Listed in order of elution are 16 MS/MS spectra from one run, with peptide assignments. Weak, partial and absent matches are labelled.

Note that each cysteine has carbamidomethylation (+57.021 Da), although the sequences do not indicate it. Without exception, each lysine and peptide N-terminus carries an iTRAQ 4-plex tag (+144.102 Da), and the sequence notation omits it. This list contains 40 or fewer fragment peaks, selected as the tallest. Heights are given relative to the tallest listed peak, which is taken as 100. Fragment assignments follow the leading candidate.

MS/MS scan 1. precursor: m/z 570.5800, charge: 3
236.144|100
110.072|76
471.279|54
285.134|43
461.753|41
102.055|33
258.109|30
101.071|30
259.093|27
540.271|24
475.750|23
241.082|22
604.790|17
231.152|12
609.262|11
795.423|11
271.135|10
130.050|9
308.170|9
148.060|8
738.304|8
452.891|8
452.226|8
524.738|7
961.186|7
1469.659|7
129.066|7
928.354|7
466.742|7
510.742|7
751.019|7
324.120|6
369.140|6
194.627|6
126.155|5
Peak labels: Imm-Q 101.071; Imm-E 102.055; Imm-H 110.072; y1-H2O 130.050; y1 148.060; b2++ 194.627; b3-H3PO4++ 236.144; y2-H2O 258.109; y2-NH3 259.093; b3++ 285.134; b3-H3PO4 471.279; b8-H3PO4++ 475.750; b8++ 524.738; b9-H3PO4++ 540.271; b10-H3PO4++ 604.790; int(PSASHE) 609.262
Best candidate: SRT[Phospho]PSASHEEQQE
Match probability: 95%
Chemical formula: C62[13C]3H105N21[15N]O30P

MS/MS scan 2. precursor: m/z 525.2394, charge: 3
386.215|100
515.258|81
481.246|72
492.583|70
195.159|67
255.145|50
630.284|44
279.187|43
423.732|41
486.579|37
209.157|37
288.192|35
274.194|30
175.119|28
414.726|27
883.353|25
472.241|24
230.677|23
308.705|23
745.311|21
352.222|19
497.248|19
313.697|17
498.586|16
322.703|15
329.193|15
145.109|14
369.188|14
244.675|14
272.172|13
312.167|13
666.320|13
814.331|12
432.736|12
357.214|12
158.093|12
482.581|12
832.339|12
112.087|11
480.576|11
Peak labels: Imm-R-NH3 112.087; intact tag 145.109; y1-NH3 158.093; y1 175.119; b1++ 209.157; b2++ 244.675; y2-NH3 255.145; y2 272.172; b3-H2O++ 279.187; b3++ 288.192; y3-NH3 312.167; b4-H3PO4++ 322.703; y3 329.193; y4-NH3 369.188; y4 386.215; b6-H3PO4++ 423.732; b7-H3PO4++ 481.246; parent-H3PO4+++ 492.583; y5-H2O 497.248; y5 515.258; y6 630.284; y7 745.311; y8-H2O 814.331; y8 832.339
Best candidate: KASS[Phospho]SDDEGGPR
Match probability: 50%
Lower-ranked matches: KAS[Phospho]SSDDEGGPR (45%)

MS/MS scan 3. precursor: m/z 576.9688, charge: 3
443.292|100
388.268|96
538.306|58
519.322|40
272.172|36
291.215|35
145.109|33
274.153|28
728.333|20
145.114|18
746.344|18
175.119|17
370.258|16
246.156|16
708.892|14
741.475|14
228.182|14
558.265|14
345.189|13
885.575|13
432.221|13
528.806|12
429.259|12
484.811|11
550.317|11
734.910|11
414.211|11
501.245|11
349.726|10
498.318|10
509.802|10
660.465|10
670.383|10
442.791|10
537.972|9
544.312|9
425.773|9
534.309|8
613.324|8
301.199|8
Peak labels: intact tag 145.109; a1 246.156; b1 274.153; y1 291.215; b2 345.189; y2-H2O 370.258; y2 388.268; b3-H2O 414.211; b3 432.221; y5++ 443.292; y6-H3PO4++ 484.811; int(PQK) 498.318; b4-H2O 501.245; parent-H3PO4+++ 544.312; b5-H2O 558.265; y3 660.465; b7-H3PO4 746.344; y5 885.575
Best candidate: EASSGST[Phospho]PQKPK
Match probability: 90%
Chemical formula: C62[13C]9H122N18[15N]3O26P

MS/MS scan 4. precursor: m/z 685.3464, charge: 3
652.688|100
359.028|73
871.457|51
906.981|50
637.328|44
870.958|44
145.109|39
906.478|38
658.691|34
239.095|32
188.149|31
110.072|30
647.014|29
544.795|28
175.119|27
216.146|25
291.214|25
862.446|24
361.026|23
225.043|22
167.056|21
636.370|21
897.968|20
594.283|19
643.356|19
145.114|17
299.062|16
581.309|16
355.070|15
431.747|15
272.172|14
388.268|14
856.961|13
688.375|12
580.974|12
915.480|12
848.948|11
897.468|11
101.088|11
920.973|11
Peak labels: intact tag 145.109; a1 188.149; b1 216.146; y1 291.214; y7++ 431.747; y9++ 544.795; b6 643.356; parent-H3PO4+++ 652.688; y6-H2O 688.375; y16-H3PO4++ 870.958; y16-H3PO4++ iso1 871.457
Best candidate: APVSGSRS[Phospho]PEREASGAK
Match probability: 75%
Lower-ranked matches: APVS[Phospho]GSRSPEREASGAK (5%)

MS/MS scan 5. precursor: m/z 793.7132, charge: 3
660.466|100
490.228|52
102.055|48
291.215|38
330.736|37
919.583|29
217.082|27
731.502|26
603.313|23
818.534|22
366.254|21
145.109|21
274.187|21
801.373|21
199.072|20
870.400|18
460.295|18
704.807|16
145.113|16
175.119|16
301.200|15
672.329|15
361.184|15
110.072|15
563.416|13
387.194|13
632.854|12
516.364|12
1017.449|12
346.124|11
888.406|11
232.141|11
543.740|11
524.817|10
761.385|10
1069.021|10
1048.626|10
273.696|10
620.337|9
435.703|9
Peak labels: Imm-E 102.055; intact tag 145.109; int(ES-H2O) 199.072; int(ES) 217.082; b1 232.141; y2-NH3++ 273.696; y1-NH3 274.187; y1 291.215; y3++ 330.736; int(ESE) 346.124; b2 361.184; y4++ 366.254; y6++ 460.295; b3 490.228; y7++ 524.817; y2 563.416; b4 603.313; y9++ 632.854; y3 660.466; b5-H3PO4 672.329; y4 731.502; b6-H3PO4 801.373; y5 818.534; b7-H3PO4 888.406; y6 919.583; b8-H3PO4 1017.449; y7 1048.626
Best candidate: SEEIS[Phospho]ESESEETSAPKK
Match probability: 80%
Lower-ranked matches: SEEISES[Phospho]ESEETSAPKK (15%)

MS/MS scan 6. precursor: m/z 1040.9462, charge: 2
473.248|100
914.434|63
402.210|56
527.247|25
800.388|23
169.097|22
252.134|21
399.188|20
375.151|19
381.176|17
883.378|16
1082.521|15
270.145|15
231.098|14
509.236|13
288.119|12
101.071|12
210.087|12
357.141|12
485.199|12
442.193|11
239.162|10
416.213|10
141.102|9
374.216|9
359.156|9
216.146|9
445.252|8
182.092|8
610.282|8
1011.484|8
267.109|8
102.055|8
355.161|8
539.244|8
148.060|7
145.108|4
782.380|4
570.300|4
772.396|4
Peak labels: Imm-Q 101.071; Imm-E 102.055; int(AP-CO) 141.102; intact tag 145.108; y1 148.060; int(AP) 169.097; b1 216.146; int(TE) 231.098; int(APT-H2O) 252.134; int(APT) 270.145; y3-H3PO4 288.119; int(GEAP) 355.161; int(TEQ) 359.156; a3 374.216; y4-H3PO4 375.151; int(EAPT) 399.188; b3 402.210; int(PTEN) 442.193; a4 445.252; b4 473.248; int(PATEQ) 527.247; int(PTENP) 539.244; b5 570.300; int(PTENPA) 610.282; a7 772.396; b7-H2O 782.380; b7 800.388; b8 914.434; b9 1011.484; b10 1082.521
Best candidate: AGEAPTENPAPATEQSS[Phospho]AE
Match probability: 65%
Lower-ranked matches: AGEAPTENPAPATEQS[Phospho]SAE (25%); AGEAPTENPAPAT[Phospho]EQSSAE (10%)

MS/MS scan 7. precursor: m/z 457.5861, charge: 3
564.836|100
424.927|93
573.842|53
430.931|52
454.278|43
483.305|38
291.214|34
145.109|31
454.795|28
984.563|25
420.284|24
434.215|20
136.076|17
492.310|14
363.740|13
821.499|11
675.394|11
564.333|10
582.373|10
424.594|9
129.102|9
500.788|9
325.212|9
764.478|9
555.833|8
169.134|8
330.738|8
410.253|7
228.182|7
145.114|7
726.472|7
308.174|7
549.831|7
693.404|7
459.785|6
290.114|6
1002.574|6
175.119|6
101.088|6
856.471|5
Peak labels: Imm-Y 136.076; intact tag 145.109; y1 291.214; b1 308.174; y3++ 363.740; b5-H3PO4++ 410.253; y4++ 420.284; parent-H3PO4+++ 424.927; b3-H3PO4 434.215; y2 454.278; y5-H3PO4++ 454.795; y6-H3PO4++ 483.305; y3 726.472
Best candidate: YGS[Phospho]LKYK
Match probability: 99%
Chemical formula: C53[13C]9H100N12[15N]3O17P

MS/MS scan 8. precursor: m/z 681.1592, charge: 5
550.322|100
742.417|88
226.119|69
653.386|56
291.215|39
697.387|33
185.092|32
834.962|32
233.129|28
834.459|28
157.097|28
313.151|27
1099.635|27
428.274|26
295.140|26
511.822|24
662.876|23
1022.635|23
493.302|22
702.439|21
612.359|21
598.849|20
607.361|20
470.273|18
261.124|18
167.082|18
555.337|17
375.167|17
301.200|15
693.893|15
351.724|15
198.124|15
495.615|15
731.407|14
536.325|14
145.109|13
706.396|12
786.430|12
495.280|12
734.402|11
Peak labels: intact tag 145.109; int(SP-CO) 157.097; int(SP-H2O) 167.082; int(SP) 185.092; int(PQ-CO) 198.124; int(PQ) 226.119; int(PY-CO) 233.129; int(PY) 261.124; y1 291.215; int(PQS-H2O) 295.140; int(PQS) 313.151; b4++ 351.724; int(PYN) 375.167; y2 428.274; b7-H3PO4++ 493.302; y10+++ 495.280; y10+++ iso1 495.615; y6++ 511.822; b8-H3PO4++ 550.322; y7++ 555.337; b9-H3PO4++ 598.849; y8++ 612.359; y4 653.386; b10-H3PO4++ 662.876; y9++ 693.893; b4 702.439; b11-H3PO4++ 706.396; y10++ 742.417; y12++ 834.459; y12++ iso1 834.962; y6 1022.635; b8-H3PO4 1099.635
Best candidate: AVKDTLS[Phospho]NPQSPQPSPYNSPKPQHK
Match probability: 60%
Lower-ranked matches: AVKDT[Phospho]LSNPQSPQPSPYNSPKPQHK (40%)

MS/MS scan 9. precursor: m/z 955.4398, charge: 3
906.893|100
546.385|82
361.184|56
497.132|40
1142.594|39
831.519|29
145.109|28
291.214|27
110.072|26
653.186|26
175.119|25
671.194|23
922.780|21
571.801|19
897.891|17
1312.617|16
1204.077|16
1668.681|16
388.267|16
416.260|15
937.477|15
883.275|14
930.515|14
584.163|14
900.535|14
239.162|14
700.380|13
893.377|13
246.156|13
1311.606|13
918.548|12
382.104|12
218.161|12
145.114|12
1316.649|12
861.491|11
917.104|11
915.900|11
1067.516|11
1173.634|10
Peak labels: intact tag 145.109; y1 175.119; a1 218.161; b1 246.156; b2 361.184; y6++ 416.260; y6 831.519; b7 893.377; y7-H3PO4 900.535; parent-H3PO4+++ 922.780; y17-H3PO4++ 937.477; y10-H3PO4 1173.634
Best candidate: TDWSSGDASRPSSDSADS[Phospho]PKSSLR
Match probability: 60%
Lower-ranked matches: TDWSSGDASRPSSDS[Phospho]ADSPKSSLR (20%)

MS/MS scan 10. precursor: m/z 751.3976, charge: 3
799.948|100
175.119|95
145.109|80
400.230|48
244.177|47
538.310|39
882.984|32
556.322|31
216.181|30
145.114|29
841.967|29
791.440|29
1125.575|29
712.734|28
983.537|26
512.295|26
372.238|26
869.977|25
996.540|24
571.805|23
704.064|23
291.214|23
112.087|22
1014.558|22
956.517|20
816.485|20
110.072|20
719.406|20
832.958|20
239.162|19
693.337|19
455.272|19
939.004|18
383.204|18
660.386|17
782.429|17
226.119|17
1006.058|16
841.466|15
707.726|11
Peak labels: Imm-R-NH3 112.087; intact tag 145.109; y1 175.119; a1 216.181; int(PQ) 226.119; b1 244.177; b2 372.238; y3-NH3 383.204; y3 400.230; b3-H2O 455.272; b4-H3PO4 556.322; y10++ 571.805; y5 660.386; y13-NH3++ 791.440; y13++ 799.948; y6 816.485; y14-H3PO4++ 841.466; y14-H3PO4++ iso1 841.967; y10-NH3 1125.575
Best candidate: VQTT[Phospho]PSKPGGDRFIPQR
Match probability: 90%
Lower-ranked matches: VQT[Phospho]TPSKPGGDRFIPQR (5%)
Chemical formula: C90[13C]6H159N28[15N]2O30P

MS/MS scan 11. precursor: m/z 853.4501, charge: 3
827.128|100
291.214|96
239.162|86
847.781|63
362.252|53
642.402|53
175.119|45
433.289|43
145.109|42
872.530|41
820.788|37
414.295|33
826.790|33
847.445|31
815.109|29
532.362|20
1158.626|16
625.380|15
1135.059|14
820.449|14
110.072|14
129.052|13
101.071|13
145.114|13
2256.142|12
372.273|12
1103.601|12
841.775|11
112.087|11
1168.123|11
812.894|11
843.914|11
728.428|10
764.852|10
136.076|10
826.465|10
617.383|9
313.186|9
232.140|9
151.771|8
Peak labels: Imm-Q 101.071; Imm-R-NH3 112.087; Imm-Y 136.076; intact tag 145.109; y1 291.214; y2 362.252; b2 414.295; y3 433.289; y4 532.362; b4-NH3 625.380; b4 642.402; parent-H3PO4+++ 820.788; b13++ 843.914; parent-H2O+++ 847.445; parent-NH3+++ 847.781; y8 872.530
Best candidate: LRLDT[Phospho]ASSNGYQRPGSVVAAK
Match probability: 30%
Lower-ranked matches: LRLDTAS[Phospho]SNGYQRPGSVVAAK (25%); LRLDTASS[Phospho]NGYQRPGSVVAAK (25%); LRLDTASSNGY[Phospho]QRPGSVVAAK (10%)

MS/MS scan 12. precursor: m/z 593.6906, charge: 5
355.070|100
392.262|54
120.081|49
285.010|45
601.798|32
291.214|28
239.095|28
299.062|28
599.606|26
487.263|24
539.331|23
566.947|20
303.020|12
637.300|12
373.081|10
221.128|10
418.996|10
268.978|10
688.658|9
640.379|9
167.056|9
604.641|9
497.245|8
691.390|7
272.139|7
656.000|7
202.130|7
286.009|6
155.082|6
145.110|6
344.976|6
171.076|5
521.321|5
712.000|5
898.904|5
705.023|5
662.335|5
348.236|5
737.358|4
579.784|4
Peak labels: Imm-F 120.081; intact tag 145.110; int(PG) 155.082; b1 202.130; y1 291.214; y2 392.262; b4 487.263; int(PGRAD) 497.245; y3-H2O 521.321; y3 539.331; b16+++ 599.606; b11-H3PO4++ 601.798; b17+++ 637.300; y4 640.379; b19+++ 688.658; b16++ 898.904
Best candidate: GLGDQSSSRTS[Phospho]PGRADLPGSSSTFTK
Match probability: 35%
Lower-ranked matches: GLGDQS[Phospho]SSRTSPGRADLPGSSSTFTK (30%); GLGDQSS[Phospho]SRTSPGRADLPGSSSTFTK (10%); GLGDQSSS[Phospho]RTSPGRADLPGSSSTFTK (10%)

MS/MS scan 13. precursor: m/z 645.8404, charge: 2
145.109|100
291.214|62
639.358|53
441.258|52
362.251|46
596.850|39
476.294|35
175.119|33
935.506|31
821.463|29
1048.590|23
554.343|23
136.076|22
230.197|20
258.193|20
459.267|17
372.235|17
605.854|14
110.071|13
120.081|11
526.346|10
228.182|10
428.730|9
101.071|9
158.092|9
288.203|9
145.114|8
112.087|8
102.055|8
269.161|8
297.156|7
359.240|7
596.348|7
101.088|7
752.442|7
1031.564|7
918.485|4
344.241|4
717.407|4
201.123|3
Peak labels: Imm-Y 136.076; intact tag 145.109; a1 230.197; b1 258.193; y1 291.214; a2 344.241; y2 362.251; b2 372.235; b3-H3PO4 441.258; y3-NH3 459.267; y3 476.294; b4-H3PO4 554.343; parent-H3PO4++ 596.850; y4 639.358; b5-H3PO4 717.407; y5 752.442; y6-H3PO4 821.463; y7-H3PO4 935.506
Best candidate: INS[Phospho]IYNAK
Match probability: 99%
Chemical formula: C49[13C]6H92N13[15N]2O18P

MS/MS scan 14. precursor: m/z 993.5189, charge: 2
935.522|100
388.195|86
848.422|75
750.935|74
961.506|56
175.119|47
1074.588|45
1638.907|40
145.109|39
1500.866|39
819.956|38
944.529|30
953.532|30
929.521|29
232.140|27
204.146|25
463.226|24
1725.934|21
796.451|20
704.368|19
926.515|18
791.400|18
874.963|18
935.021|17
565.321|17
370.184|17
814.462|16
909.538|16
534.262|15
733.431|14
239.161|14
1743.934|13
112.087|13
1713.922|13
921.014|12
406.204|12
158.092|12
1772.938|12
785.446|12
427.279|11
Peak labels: Imm-R-NH3 112.087; intact tag 145.109; y1-NH3 158.092; y1 175.119; a1 204.146; b1 232.140; b3-H3PO4 388.195; y4 406.204; int(PGK) 427.279; y5 463.226; y6 534.262; y8 704.368; y15++ 750.935; y16-H3PO4++ 785.446; y9 791.400; b6-H3PO4 814.462; y10 848.422; parent-H3PO4++ 944.529; y11 961.506; y12 1074.588; y15 1500.866; b17-H3PO4 1713.922
Best candidate: SSS[Phospho]PGKLLGSGLAGGSSR
Match probability: 99%
Chemical formula: C74[13C]6H141N24[15N]2O30P

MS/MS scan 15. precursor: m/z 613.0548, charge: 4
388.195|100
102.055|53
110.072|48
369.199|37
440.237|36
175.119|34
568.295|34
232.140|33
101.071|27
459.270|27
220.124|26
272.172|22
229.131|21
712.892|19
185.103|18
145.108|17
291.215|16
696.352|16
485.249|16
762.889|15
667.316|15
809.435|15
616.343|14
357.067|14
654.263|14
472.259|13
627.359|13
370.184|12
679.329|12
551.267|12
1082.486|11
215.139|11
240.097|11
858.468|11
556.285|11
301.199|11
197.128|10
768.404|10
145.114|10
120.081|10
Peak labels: Imm-Q 101.071; Imm-E 102.055; Imm-H 110.072; intact tag 145.108; y1 175.119; y3++ 185.103; b1 232.140; y3 369.199; b3-H3PO4 388.195; y4 440.237; b4-H3PO4 485.249; y5-NH3 551.267; b5-H3PO4 556.285; y5 568.295; int(LKDD) 616.343; b5 654.263; y6-NH3 679.329; y6 696.352; y11++ 712.892; y12-H2O++ 768.404; y7 809.435
Best candidate: SSS[Phospho]PAELELKDDLQQAHGR
Match probability: 70%
Lower-ranked matches: SS[Phospho]SPAELELKDDLQQAHGR (20%); S[Phospho]SSPAELELKDDLQQAHGR (5%)

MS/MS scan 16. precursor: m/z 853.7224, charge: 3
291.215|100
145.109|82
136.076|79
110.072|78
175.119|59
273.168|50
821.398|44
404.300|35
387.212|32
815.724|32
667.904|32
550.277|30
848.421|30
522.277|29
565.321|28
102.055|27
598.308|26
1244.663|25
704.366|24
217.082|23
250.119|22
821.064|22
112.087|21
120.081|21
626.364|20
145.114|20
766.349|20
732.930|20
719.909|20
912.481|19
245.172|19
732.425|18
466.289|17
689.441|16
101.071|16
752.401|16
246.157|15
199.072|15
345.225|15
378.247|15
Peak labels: Imm-Q 101.071; Imm-E 102.055; Imm-R-NH3 112.087; Imm-Y 136.076; intact tag 145.109; int(SE-H2O) 199.072; int(SE) 217.082; a1 245.172; b1 273.168; y1 291.215; y4++ 345.225; b2 387.212; y2 404.300; y6++ 466.289; a3 522.277; b3 550.277; y8-H3PO4++ 565.321; y4 689.441; y10-H3PO4++ 704.366; b5 766.349; parent-H3PO4+++ 821.064; parent-H3PO4+++ iso1 821.398; y13-H3PO4++ 848.421; y9-H3PO4 1244.663
Best candidate: QNYSESSNYDS[Phospho]ELEREIK
Match probability: 98%
Chemical formula: C99[13C]6H164N27[15N]2O43P

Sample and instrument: The sample is from Mus musculus. The study asks how type I interferon (IFN-α) changes protein phosphorylation in the brain. Primary mouse microglia and astrocytes were treated with IFN-α for 0, 5, 15 and 30 min, and cerebella of transgenic GIFN39 mice with brain-targeted IFN-α production were compared with wild-type mice. Conditions were multiplexed with isobaric labels, and peptides were split into phospho-enriched and non-phosphorylated populations with HILIC fractionation. Urea/thiourea lysis, reduction/alkylation, trypsin digestion, 4-plex iTRAQ labelling, phosphopeptide enrichment into single, multi and non-phosphorylated pools, offline HILIC fractionation (10 fractions), DDA on Q Exactive Plus. Conditions of this sample: material: primary astrocytes; extract: singly phosphorylated peptides; fraction: 2. Protease for the digest: trypsin.